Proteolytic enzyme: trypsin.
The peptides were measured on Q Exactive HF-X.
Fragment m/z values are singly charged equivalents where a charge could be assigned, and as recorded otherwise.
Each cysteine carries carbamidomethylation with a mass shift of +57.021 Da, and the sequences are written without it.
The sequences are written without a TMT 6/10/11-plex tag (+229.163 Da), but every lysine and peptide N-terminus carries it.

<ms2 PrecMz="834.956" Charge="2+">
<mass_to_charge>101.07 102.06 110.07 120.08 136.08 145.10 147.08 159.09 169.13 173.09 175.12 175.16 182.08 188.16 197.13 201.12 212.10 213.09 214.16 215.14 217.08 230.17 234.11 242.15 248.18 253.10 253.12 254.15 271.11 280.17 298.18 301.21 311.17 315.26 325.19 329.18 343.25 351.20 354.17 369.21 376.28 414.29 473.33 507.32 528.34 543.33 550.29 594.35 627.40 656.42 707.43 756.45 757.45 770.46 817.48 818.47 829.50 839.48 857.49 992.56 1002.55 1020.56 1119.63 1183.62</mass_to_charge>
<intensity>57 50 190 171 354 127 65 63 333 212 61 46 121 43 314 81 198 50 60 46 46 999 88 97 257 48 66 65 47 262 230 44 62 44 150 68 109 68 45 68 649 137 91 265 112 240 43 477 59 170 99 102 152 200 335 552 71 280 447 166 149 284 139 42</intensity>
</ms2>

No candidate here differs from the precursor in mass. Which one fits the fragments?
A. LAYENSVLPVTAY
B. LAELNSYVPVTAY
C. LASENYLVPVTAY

Result: B, LAELNSYVPVTAY. Matched b and y fragment ions: 7 for A, 12 for B and 8 for C.

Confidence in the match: 0.99
Explained peaks: 230.17 tag ion | 857.49 b6 | 136.08 imm(Y) | 1020.56 b7 | 839.48 b6-H2O | 280.17 internal-PVT-H2O | 543.33 b3 | 298.18 internal-PVT | 770.46 b5 | 656.42 b4 | 992.56 a7 | 1002.55 b7-H2O | 1119.63 b8 | 414.29 b2 | 182.08 y1 | 343.25 b1 | 829.50 a6 | 369.21 internal-PVTA | 253.12 y2 | 102.06 imm(E) | 354.17 y3 | 315.26 a1 | 550.29 y5